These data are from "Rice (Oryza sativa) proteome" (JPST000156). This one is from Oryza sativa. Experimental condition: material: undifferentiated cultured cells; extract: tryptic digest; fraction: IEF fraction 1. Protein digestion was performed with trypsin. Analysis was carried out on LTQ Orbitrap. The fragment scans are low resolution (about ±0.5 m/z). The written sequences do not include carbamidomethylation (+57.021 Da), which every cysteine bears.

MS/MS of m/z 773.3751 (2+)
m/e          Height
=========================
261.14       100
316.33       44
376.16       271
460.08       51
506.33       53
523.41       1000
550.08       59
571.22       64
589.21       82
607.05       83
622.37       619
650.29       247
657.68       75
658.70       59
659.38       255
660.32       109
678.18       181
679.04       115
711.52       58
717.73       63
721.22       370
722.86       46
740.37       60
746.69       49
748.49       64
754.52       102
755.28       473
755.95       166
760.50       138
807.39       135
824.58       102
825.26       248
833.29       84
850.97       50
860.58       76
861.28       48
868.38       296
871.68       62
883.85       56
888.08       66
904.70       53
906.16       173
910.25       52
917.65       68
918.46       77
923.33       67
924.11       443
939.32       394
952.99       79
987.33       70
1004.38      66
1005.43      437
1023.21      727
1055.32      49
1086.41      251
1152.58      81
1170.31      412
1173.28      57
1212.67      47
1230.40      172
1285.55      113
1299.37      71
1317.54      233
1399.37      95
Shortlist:
1. DLSGSFAFVVFDNK (99%)
Modified residues: none; Chemical formula: C72H104N16O22; Calculated monoisotopic mass: 1544.7511 Da; Mass error: -10.0 ppm; Matched intensity: 72%; Cleavages seen: 12 of 13; Source protein: Os04g0679400 protein (Os04g0679400, A3AYP1); Position in protein: 131-144; Order not fixed by the main ion series: D1-L2
Peaks accounted for:
523.41 → y4
1023.21 → b10
622.37 → y5
924.11 → b9
1005.43 → b10-H2O
1170.31 → b11
939.32 → y8
721.22 → y6
868.38 → y7
376.16 → y3
659.38 → y12++
1086.41 → y9
825.26 → b8
650.29 → y12-H2O++ or a7
1317.54 → y12
678.18 → b7
906.16 → b9-H2O
1230.40 → y11
807.39 → b8-H2O
1285.55 → b12
261.14 → y2
1399.37 → b13
607.05 → b6
589.21 → b6-H2O
1152.58 → b11-H2O
1299.37 → y12-H2O
1173.28 → y10
460.08 → b5
1212.67 → y11-H2O